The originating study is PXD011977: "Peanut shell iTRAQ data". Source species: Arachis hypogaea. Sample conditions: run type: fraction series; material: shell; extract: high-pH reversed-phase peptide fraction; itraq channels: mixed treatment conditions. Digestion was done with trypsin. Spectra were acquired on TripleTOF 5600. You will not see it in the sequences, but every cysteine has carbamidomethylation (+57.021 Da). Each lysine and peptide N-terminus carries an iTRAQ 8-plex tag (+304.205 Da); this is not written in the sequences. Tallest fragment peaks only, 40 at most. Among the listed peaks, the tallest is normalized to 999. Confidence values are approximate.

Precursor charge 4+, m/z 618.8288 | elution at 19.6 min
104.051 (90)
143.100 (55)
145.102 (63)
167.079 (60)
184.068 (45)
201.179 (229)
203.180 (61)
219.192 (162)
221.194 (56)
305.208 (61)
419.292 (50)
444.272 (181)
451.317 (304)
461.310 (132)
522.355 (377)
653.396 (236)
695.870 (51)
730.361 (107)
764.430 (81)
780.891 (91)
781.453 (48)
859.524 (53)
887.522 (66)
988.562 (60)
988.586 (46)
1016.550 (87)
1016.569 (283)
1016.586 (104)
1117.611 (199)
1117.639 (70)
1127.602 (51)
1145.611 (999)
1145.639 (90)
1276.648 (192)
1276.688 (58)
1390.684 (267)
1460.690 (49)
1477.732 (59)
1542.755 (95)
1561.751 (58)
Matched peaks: {"immonium M": 104.051, "b5++": 444.272, "y1": 451.317, "b1": 461.310, "y2": 522.355, "y3": 653.396, "b10-H2O++": 730.361, "y4-NH3": 764.430, "b11-H2O++": 780.891, "y4": 781.453, "a5": 859.524, "b5": 887.522, "b6": 1016.569, "a7": 1117.611, "b7-H2O": 1127.602, "b7": 1145.611, "b8": 1276.648, "b9": 1390.684, "b10-NH3": 1460.690, "b10": 1477.732, "b11-NH3": 1561.751}
Candidate sequences:
1. RPVTEEEMNSTLQMAK, confident
PTMs: only the fixed ones | Formula: C90[13C]14H178N28[15N]2O34S2 | Precursor mass error: -4.5 ppm | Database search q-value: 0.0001 | Measured neutral mass: 2471.286 Da